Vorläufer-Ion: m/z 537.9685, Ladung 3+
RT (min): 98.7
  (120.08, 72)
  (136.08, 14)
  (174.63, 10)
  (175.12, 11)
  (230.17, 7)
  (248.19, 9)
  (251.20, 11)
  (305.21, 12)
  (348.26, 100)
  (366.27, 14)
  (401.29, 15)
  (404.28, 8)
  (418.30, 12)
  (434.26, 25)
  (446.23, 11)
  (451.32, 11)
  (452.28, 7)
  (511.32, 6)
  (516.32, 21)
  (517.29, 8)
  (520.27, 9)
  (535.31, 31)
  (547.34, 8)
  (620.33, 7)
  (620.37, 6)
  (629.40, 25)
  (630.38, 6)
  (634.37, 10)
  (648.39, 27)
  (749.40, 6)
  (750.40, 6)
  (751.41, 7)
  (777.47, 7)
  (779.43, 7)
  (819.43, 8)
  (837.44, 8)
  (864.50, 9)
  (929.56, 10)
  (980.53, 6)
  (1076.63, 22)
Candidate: [+304.2071]-ETVDSFLDLLR
Est. probability: 99%
Competing matches: nothing close
Molecular formula: C66[13C]7H119N15[15N]2O23
Calculated mass: 1610.8840 Da
Precursor mass error: -0.2 ppm
Intensity explained: 39%
Bond coverage: 8 of 10
Matched peaks:
* 120.08 = Imm-F
* 535.31 = b(2)
* 434.26 = b(1)
* 629.40 = y(5)
* 516.32 = y(4)
* 401.29 = y(3)
* 305.21 = cleaved tag
* 175.12 = y(1)
* 634.37 = b(3)
* 517.29 = b(2)-H2O
* 749.40 = b(4)

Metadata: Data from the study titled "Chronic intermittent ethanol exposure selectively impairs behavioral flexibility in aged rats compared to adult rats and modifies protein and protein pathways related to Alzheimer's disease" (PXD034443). Source organism: Rattus norvegicus. Conditions of this sample: material: hippocampus; time: aged (70 weeks old at start); tmt mix: ethanol gavage and water gavage rats; fraction: 6. Proteins were cut into peptides with trypsin. These spectra were measured on Q Exactive HF.